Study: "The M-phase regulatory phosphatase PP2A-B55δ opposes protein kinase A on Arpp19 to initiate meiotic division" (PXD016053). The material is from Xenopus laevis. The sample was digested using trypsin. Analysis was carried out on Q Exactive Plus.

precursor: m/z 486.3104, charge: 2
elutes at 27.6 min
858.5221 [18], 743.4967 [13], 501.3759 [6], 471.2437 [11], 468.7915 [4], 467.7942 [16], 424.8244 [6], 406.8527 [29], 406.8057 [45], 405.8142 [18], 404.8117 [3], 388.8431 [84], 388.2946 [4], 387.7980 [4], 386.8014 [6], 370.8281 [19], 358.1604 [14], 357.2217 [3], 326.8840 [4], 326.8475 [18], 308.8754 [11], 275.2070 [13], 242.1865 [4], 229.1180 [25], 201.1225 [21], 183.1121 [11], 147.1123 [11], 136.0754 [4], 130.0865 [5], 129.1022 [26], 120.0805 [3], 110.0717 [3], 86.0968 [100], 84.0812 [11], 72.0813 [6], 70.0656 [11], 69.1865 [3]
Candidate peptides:
1. LDELLLKK (99%)
PTMs: none
Calculated mass: 970.6063 Da
Precursor mass error: -0.0 ppm
Intensity explained: 47%
Cleavages seen: 7 of 7
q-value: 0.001
Species: Xenopus laevis
Precursor neutral mass: 970.606 Da
Order taken from the database: none
Assigned peaks:
* 84.0812 = immonium K-17
* 86.0968 = immonium L/I
* 129.1022 = y1-18
* 130.0865 = y1-17
* 147.1123 = y1
* 201.1225 = a2
* 229.1180 = b2
* 242.1865 = internal LK
* 275.2070 = y2
* 358.1604 = b3
* 388.2946 = y3
* 471.2437 = b4
* 501.3759 = y4
* 743.4967 = y6
* 858.5221 = y7